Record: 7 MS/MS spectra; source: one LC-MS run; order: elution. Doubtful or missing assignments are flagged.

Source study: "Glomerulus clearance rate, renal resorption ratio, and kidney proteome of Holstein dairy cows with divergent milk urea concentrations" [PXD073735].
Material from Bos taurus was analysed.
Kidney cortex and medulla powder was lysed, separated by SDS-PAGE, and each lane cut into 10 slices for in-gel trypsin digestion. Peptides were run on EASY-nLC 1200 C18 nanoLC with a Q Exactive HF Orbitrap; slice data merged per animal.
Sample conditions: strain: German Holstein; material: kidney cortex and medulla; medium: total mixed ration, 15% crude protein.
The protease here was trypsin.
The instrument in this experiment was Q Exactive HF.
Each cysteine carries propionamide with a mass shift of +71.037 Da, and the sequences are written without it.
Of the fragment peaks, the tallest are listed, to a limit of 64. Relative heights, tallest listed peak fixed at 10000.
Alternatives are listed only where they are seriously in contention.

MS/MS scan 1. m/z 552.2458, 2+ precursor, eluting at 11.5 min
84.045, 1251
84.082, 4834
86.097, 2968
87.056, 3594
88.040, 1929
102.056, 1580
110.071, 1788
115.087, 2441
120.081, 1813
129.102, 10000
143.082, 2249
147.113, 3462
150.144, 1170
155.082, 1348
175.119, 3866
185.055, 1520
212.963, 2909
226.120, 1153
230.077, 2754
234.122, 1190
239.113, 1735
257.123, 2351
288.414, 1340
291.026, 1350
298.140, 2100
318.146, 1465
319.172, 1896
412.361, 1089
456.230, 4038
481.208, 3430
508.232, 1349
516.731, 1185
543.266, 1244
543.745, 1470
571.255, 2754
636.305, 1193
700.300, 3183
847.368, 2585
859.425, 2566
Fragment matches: nothing assigned
Peptide matches: unassigned

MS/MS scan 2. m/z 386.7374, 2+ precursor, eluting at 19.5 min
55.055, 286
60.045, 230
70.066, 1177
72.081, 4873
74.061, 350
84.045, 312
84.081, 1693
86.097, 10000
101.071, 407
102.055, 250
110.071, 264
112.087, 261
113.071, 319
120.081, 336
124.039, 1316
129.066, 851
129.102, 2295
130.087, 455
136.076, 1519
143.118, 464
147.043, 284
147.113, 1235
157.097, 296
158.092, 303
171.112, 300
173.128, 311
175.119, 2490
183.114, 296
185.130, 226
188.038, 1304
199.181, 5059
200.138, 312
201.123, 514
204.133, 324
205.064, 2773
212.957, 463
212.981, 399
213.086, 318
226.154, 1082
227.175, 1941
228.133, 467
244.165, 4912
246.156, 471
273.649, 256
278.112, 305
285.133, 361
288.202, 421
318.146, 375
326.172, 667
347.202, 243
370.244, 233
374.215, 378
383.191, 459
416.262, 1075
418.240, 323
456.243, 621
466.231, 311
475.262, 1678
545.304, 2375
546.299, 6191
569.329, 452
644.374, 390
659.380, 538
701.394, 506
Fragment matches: {"imm L/I": 86.097, "y6": 546.299, "a2": 199.181, "y1": 175.119, "b2": 227.175, "y5": 475.262, "int AG": 129.066, "y7": 659.380, "y2": 246.156, "int AG-CO": 101.071, "imm T": 74.061, "y4": 418.240, "y1-NH3": 158.092, "imm R-NH3": 112.087, "y3": 347.202, "int LA": 185.130}
Peptide matches:
* LLAGATAR 98%
Elemental formula: C33H61N11O10

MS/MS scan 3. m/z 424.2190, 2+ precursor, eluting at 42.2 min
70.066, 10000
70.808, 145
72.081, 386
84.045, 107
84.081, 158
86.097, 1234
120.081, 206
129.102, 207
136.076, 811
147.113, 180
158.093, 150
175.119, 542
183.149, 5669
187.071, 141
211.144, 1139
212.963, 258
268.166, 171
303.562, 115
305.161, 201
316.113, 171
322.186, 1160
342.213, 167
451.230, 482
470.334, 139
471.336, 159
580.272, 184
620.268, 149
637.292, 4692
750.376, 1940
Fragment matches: {"imm P": 70.066, "a2": 183.149, "y5": 637.292, "imm L/I": 86.097, "y2": 322.186, "b2": 211.144, "y1": 175.119, "y3": 451.230, "imm F": 120.081, "y2-NH3": 305.161, "y4": 580.272, "int GEE": 316.113, "b3": 268.166, "y1-NH3": 158.093, "y5-NH3": 620.268, "int GE": 187.071, "imm E-H2O": 84.045}
Peptide matches:
* LPGEEFR 70%
* PLGEEFR 10%

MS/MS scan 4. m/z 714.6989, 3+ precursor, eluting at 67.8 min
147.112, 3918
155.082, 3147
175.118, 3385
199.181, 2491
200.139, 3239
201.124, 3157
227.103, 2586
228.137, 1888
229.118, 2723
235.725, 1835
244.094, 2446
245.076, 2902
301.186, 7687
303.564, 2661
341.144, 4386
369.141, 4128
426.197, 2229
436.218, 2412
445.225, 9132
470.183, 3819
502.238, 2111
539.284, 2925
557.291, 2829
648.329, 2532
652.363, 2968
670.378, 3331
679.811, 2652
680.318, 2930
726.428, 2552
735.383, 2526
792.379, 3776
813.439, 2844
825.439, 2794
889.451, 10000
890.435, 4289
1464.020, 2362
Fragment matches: nothing assigned
Peptide matches: unassigned

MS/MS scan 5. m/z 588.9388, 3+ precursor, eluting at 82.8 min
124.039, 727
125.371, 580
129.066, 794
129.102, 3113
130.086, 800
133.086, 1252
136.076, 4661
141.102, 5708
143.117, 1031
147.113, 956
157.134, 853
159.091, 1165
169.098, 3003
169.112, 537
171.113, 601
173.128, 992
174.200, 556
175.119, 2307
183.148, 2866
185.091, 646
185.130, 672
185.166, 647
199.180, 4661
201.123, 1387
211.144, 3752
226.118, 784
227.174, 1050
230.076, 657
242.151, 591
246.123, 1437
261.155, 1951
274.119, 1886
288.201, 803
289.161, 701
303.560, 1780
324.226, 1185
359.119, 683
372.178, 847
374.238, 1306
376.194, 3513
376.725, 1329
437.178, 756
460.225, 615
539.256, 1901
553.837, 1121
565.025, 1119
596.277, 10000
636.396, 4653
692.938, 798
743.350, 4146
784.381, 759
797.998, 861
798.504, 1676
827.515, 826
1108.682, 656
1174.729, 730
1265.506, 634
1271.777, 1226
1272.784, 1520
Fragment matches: nothing assigned
Peptide matches: no reliable match

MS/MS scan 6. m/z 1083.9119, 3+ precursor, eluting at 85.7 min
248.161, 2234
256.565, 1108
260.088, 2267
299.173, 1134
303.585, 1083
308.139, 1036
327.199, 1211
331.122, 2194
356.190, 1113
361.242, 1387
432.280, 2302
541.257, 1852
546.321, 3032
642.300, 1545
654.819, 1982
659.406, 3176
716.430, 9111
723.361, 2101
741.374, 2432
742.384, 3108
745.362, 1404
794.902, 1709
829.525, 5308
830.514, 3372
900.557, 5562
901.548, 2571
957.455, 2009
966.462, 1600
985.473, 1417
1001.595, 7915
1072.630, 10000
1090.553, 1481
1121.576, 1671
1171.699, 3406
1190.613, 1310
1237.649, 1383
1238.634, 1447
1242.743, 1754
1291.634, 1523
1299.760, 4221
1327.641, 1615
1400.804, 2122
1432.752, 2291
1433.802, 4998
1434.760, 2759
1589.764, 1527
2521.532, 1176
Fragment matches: nothing assigned
Peptide matches: no confident match

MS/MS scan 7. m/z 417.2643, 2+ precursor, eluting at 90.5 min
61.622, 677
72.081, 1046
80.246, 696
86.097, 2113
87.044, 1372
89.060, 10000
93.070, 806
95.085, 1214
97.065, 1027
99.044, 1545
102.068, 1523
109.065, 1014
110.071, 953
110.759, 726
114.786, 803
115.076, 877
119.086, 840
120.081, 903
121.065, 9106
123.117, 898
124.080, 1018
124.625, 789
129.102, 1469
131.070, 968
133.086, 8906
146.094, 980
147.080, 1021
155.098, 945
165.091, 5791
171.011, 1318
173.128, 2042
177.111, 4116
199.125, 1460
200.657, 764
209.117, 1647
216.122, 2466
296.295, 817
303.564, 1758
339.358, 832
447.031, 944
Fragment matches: nothing assigned
Peptide matches: not identified